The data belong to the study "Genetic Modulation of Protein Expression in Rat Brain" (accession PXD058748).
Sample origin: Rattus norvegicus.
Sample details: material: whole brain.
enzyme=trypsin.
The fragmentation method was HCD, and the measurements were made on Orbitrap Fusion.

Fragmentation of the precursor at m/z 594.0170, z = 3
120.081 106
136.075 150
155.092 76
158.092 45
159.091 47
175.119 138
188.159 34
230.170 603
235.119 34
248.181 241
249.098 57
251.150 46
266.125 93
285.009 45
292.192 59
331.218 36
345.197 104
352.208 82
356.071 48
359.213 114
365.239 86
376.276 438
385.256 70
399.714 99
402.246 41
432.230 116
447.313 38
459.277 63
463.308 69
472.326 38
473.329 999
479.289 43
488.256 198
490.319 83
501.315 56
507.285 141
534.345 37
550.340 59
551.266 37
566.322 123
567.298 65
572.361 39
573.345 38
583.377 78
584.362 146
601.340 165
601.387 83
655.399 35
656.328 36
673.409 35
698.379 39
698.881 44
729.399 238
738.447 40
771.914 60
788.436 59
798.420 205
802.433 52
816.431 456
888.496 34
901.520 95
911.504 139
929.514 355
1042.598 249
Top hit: (+229.16)-EELQSLLHQPK(+229.16), 99%
Molecular formula: C74[13C]8H136N18[15N]2O23 | Calculated mass: 1779.0296 Da | Bond coverage: 10 of 10 | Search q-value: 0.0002 | Species: Rattus norvegicus | Measured neutral mass: 1779.029 Da | Order taken from the database: none
Assigned peaks: 376.276 [y1]; 473.329 [y2]; 601.387 [y3]; 738.447 [y4]; 359.213 [b1]; 488.256 [b2]; 601.340 [b3]; 729.399 [b4]; 816.431 [b5]; 929.514 [b6]; 1042.598 [b7]; 583.377 [y3-H2O]; 584.362 [y3-NH3]; 798.420 [b5-H2O]; 911.504 [b6-H2O]; 331.218 [a1]; 573.345 [a3]; 788.436 [a5]; 901.520 [a6]; 251.150 [int LH]; 266.125 [int HQ]; 230.170 [intact tag]